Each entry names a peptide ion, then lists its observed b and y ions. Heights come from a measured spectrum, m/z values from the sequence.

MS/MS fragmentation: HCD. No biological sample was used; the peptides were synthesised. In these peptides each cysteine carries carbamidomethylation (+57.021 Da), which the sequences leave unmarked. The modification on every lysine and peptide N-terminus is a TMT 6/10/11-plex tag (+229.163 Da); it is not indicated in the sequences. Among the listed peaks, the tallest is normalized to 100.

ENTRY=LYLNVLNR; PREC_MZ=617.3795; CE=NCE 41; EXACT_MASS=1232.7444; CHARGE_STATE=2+
No.|ProductMz|intensity|ion
1|175.119|53|y1
2|289.162|9|y2
3|343.254|38|b1
4|402.246|9|y3
5|501.314|11|y4
6|506.318|49|b2
7|615.357|11|y5
8|619.402|40|b3
9|728.441|14|y6
10|733.445|100|b4
11|832.513|29|b5
12|891.505|30|y7
13|945.597|5|b6
//

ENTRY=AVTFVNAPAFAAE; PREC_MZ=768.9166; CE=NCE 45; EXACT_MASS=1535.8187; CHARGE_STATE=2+
No.|ProductMz|intensity|ion
1|148.060|17|y1
2|219.098|7|y2
3|301.207|29|b1
4|400.276|34|b2
5|501.323|56|b3
6|648.392|100|b4
7|747.460|51|b5
8|861.503|44|b6
9|932.540|21|b7
10|1100.630|1|b9
//

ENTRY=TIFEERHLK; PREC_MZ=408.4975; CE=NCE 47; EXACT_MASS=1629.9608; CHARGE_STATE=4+
No.|ProductMz|intensity|ion
1|313.713|6|y3++
2|331.218|100|b1
3|376.276|45|y1
4|391.764|3|y4++
5|444.302|27|b2
6|456.285|5|y5++
7|489.360|21|y2
8|503.282|2|b6++
9|520.806|5|y6++
10|591.370|4|b3
11|594.340|2|y7++
12|626.419|6|y3
13|720.413|2|b4
14|849.456|1|b5
//

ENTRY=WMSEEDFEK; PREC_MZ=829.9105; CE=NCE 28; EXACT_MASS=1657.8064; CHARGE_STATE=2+
No.|ProductMz|intensity|ion
1|376.276|64|y1
2|416.250|61|b1
3|505.318|17|y2
4|547.290|40|b2
5|634.322|16|b3
6|652.387|100|y3
7|763.365|19|b4
8|767.414|24|y4
9|892.407|19|b5
10|896.456|16|y5
11|1007.434|78|b6
12|1025.499|9|y6
13|1112.531|29|y7
14|1154.503|8|b7
15|1243.571|32|y8
16|1283.545|14|b8
//

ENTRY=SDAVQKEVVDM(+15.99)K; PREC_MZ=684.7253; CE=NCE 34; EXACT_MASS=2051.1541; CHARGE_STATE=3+
No.|ProductMz|intensity|ion
1|432.229|43|b2
2|523.311|29|y2
3|544.329|14|b6++
4|608.851|57|b7++
5|658.385|71|b8++
6|707.919|29|b9++
7|765.432|100|b10++
//

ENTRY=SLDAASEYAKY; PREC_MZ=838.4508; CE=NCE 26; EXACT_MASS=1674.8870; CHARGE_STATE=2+
No.|ProductMz|intensity|ion
1|317.202|18|b1
2|430.286|16|b2
3|539.339|21|y2
4|545.313|98|b3
5|610.376|16|y3
6|616.350|19|b4
7|687.387|24|b5
8|747.914|100|b10++
9|773.440|24|y4
10|774.419|14|b6
11|902.482|10|y5
12|903.462|22|b7
13|989.514|22|y6
14|1060.551|16|y7
15|1066.525|11|b8
16|1131.588|58|y8
17|1137.562|10|b9
18|1246.615|16|y9
19|1359.699|9|y10
//

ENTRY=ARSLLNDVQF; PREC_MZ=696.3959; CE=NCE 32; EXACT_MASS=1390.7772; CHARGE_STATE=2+
No.|ProductMz|intensity|ion
1|166.086|3|y1
2|294.145|4|y2
3|385.758|1|b5++
4|442.779|3|b6++
5|500.293|100|b7++
6|549.827|22|b8++
7|613.856|49|b9++
8|657.424|1|b4
9|770.509|2|b5
10|884.552|2|b6
11|999.578|27|b7
12|1098.647|13|b8
13|1226.705|2|b9
//

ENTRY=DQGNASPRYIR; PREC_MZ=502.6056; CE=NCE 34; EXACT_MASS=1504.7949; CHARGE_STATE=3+
No.|ProductMz|intensity|ion
1|175.119|100|y1
2|345.197|75|b1
3|530.277|25|b3
4|581.310|75|y10++
5|644.320|50|b4
//

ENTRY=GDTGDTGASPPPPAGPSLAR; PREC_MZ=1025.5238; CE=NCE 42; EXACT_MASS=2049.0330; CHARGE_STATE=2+
No.|ProductMz|intensity|ion
1|175.119|40|y1
2|246.156|7|y2
3|287.192|17|b1
4|359.240|7|y3
5|402.219|96|b2
6|446.272|2|y4
7|481.775|2|y10++
8|503.266|17|b3
9|543.325|15|y5
10|560.288|15|b4
11|600.346|16|y6
12|671.383|7|y7
13|675.315|100|b5
14|768.436|22|y8
15|776.362|18|b6
16|833.384|38|b7
17|865.489|32|y9
18|904.421|30|b8
19|962.542|29|y10
20|991.453|30|b9
21|1059.595|57|y11
22|1088.506|5|b10
23|1146.627|10|y12
24|1185.558|1|b11
25|1217.664|3|y13
26|1274.685|8|y14
27|1375.733|19|y15
28|1490.760|1|y16
29|1547.781|3|y17
30|1604.775|1|b16
31|1648.829|4|y18
//

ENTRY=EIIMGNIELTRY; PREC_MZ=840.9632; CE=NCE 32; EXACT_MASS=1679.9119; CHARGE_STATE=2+
No.|ProductMz|intensity|ion
1|338.182|6|y2
2|359.213|100|b1
3|439.230|8|y3
4|472.297|74|b2
5|483.256|2|y8++
6|552.314|33|y4
7|585.381|64|b3
8|681.357|6|y5
9|716.421|29|b4
10|750.426|30|b11++
11|773.443|12|b5
12|794.441|5|y6
13|887.486|36|b6
14|908.484|4|y7
15|965.505|22|y8
16|1000.570|13|b7
17|1096.546|29|y9
18|1129.612|24|b8
19|1209.630|31|y10
20|1242.697|6|b9
21|1322.714|26|y11
22|1343.744|4|b10
//

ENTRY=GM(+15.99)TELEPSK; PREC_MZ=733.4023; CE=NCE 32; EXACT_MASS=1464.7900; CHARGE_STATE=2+
No.|ProductMz|intensity|ion
1|287.192|7|b1
2|376.276|13|y1
3|434.227|5|b2
4|463.308|3|y2
5|535.275|4|b3
6|560.361|100|y3
7|664.317|12|b4
8|689.403|18|y4
9|777.401|9|b5
10|802.487|19|y5
11|906.444|37|b6
12|931.530|23|y6
13|1032.578|13|y7
14|1090.529|4|b8
//